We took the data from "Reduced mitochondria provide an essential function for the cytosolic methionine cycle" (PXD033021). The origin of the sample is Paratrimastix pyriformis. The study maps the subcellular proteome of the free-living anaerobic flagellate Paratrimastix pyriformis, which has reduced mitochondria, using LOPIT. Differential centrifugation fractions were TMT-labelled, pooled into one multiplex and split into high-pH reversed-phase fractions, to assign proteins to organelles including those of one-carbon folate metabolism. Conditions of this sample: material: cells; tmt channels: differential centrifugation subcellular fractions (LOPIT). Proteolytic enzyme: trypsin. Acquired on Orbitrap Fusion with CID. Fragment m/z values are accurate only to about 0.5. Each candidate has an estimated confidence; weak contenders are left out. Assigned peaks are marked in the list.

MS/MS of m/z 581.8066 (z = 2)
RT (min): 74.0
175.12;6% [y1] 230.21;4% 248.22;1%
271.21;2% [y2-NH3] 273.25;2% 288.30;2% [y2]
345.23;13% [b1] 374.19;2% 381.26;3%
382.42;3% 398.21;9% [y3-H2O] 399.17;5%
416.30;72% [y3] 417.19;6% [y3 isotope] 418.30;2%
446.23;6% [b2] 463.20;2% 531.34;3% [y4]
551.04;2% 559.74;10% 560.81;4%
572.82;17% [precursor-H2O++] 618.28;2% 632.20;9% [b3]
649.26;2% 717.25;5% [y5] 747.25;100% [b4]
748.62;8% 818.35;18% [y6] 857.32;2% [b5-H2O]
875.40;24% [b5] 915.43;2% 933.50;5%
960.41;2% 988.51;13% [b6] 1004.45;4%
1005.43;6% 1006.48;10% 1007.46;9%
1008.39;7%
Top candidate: [+229.1629]-DTWDQIR - high, 99%
Chemical formula: C48[13C]4H80N13[15N]O16
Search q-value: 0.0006
Source protein: Defective in cullin neddylation protein (PAPYR_654, A0ABQ8UU55)
Position in protein: 290-296
Observed mass: 1161.599 Da
Residues whose order the peaks leave open: none